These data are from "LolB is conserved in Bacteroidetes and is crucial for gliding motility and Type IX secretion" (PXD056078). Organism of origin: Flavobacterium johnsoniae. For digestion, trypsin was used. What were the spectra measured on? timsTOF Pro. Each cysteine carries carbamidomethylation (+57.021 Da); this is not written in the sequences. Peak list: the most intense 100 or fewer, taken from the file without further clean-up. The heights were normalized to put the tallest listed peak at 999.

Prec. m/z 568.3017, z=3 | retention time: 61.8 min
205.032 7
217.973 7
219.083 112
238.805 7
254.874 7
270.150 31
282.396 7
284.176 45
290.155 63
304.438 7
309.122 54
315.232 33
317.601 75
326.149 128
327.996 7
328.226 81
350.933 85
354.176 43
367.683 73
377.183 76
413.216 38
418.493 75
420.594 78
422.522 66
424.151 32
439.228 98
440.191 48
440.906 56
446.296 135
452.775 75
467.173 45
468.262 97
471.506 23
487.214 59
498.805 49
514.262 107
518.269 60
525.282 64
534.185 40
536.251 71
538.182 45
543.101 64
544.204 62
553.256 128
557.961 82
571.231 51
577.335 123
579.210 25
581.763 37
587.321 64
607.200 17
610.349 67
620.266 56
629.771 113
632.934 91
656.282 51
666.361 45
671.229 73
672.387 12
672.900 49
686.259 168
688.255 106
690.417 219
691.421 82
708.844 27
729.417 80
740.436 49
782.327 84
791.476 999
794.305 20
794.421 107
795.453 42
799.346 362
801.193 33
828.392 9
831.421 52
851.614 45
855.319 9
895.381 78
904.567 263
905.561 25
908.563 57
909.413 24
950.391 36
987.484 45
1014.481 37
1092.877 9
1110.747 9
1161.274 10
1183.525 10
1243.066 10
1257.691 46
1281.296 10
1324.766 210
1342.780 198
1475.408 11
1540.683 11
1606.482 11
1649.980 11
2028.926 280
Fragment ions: a2 (219.08), int IIT (328.23), int PNNI (439.23), int NPNN (440.19), y4 (446.30), y8 2+ (452.78), y5 (577.34), b6 (686.26), y6 (690.42), y6 13C (691.42), b7-NH3 (782.33), y7 (791.48), y14 2+ (794.42), b7 (799.35), b8-NH3 (895.38), y8 (904.57), y12-H2O (1324.77), y12 (1342.78)
Sequence: DMNPNNIITLMSVLK
Assignment confidence: high, 99%
Mods: none; Share of listed intensity explained: 46%; Bonds covered: 8 of 14; Protein's organism: Flavobacterium johnsoniae